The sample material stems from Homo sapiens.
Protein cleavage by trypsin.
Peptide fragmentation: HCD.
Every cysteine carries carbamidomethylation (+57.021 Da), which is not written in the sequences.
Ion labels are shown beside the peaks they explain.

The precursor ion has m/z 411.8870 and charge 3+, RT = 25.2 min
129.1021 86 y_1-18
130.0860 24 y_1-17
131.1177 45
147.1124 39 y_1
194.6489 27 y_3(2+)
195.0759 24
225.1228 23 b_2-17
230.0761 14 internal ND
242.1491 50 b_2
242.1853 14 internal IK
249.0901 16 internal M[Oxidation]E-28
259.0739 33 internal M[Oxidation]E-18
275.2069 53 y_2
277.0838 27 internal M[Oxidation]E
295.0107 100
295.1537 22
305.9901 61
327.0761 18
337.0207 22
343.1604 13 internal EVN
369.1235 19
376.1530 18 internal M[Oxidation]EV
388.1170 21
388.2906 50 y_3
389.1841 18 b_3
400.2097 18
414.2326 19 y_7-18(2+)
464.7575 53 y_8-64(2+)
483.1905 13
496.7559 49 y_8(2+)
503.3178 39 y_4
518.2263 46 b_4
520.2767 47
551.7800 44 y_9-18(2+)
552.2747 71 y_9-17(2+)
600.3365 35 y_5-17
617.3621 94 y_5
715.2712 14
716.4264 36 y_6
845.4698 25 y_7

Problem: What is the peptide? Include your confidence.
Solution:
1. LQM[Oxidation]EVNDIKK, probability 99%